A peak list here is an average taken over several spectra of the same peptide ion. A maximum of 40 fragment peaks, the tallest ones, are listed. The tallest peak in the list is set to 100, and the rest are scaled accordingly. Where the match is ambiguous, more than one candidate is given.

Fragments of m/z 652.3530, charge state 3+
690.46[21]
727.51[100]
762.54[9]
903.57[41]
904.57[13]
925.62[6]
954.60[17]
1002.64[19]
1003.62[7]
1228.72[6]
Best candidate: RILESQPEVAAATVDVEK
Confidence in the match: 90%
PTMs: none | Calculated mass: 1954.0371 Da | Intensity explained: 89% | Bonds covered: 4 of 17
Peak labels: y6 (690.46); b6 (727.51); y9 (903.57); y9 isotope (904.57); a8 (925.62); y10 (1002.64); y10 isotope (1003.62); y12 (1228.72)

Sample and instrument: The biological source of the sample is Zea mays. Fragmentation mode: HCD. Fragment masses are of low resolution, good to about 0.5 m/z.